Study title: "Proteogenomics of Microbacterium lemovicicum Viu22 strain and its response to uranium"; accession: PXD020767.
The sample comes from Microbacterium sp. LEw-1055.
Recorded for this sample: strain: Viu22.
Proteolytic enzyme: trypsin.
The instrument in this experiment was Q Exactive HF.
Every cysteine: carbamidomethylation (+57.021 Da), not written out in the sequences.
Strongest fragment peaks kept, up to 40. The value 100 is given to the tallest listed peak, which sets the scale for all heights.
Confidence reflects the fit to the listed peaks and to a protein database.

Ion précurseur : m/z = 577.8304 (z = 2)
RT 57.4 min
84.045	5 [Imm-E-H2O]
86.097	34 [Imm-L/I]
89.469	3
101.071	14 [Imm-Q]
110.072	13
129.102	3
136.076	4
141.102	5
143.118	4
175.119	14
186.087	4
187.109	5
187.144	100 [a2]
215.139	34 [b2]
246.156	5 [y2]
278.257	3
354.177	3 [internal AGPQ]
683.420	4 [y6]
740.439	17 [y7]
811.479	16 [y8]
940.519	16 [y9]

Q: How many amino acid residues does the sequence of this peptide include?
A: It contains 11 residues.

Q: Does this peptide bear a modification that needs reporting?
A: Negative.

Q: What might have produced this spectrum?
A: TLEAGPQLVRA
Chance of being right: 99%